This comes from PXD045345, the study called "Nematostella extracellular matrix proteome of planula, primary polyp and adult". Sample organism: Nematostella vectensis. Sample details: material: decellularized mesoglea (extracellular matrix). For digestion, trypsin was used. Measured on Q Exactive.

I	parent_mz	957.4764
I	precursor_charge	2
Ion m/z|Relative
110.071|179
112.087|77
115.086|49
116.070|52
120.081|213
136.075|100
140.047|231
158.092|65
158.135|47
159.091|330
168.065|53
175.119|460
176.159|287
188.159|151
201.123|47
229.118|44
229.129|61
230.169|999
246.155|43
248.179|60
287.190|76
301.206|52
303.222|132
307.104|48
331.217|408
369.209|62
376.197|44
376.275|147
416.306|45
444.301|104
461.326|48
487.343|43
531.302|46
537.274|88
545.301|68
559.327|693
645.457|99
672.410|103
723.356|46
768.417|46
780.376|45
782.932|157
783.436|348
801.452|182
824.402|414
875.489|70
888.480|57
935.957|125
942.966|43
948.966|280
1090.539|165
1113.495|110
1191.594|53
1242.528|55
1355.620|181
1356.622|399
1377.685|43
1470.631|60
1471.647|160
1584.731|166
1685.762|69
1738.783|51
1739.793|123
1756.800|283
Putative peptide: (tmt)-TLDLESSDTWGSFAR, probability 0.99
Modified residues: a TMT 6/10/11-plex tag on the N-terminus
Formula: C81[13C]4H129N20[15N]O29
Monoisotopic mass: 1912.9370 Da
Explained intensity: 62%
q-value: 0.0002
Observed mass: 1912.938 Da
Residues whose order the peaks leave open: S7-D8, G11-F13
Fragment annotation: 112.087 imm R-17; 120.081 imm F; 158.092 y1-17; 159.091 imm W; 175.119 y1; 201.123 LD-28 internal; 229.118 LD internal; 229.129 y2-17; 230.169 tag ion; 246.155 y2; 303.222 a1; 331.217 b1; 376.197 y3-17; 416.306 a2; 444.301 b2; 537.274 y5; 559.327 b3; 672.410 b4; 723.356 y6; 783.436 b5-18; 801.452 b5; 824.402 y7; 888.480 b6; 948.966 precursor-17^2+; 1090.539 b8; 1113.495 y10; 1191.594 b9; 1242.528 y11; 1355.620 y12; 1377.685 b10; 1470.631 y13